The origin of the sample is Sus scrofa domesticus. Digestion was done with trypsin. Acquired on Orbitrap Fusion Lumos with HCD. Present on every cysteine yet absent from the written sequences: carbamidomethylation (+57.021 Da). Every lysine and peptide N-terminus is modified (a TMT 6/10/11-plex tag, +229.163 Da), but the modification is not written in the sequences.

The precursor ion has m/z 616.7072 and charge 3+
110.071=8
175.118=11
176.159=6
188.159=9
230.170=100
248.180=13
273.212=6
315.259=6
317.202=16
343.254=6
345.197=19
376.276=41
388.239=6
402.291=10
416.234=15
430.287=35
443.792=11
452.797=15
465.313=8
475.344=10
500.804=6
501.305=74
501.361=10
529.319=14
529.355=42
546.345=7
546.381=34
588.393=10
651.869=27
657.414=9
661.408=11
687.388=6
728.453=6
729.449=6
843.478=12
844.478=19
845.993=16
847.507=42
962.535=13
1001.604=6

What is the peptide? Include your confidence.
1) DALKDSVDAVK (0.99)

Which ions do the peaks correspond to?
230.17 -> intact tag; 317.20 -> a1; 345.20 -> b1; 376.28 -> y1; 388.24 -> a2; 416.23 -> b2; 443.79 -> b4 2+; 475.34 -> y2; 501.31 -> b5 2+; 529.32 -> b3; 529.36 -> y3-NH3; 546.38 -> y3; 651.87 -> b8 2+; 657.41 -> internal-ALKD; 661.41 -> y4; 687.39 -> b9 2+; 847.51 -> y6; 962.54 -> y7; 1001.60 -> b5

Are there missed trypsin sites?
1, after K4.

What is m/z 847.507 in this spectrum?
The peak at m/z 847.507 is y6: the last 6 residues (SVDAVK), charge 1+.

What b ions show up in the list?
b1, b2, b3, b4, b5, b8 and b9.

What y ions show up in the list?
y1, y2, y3, y4, y6 and y7.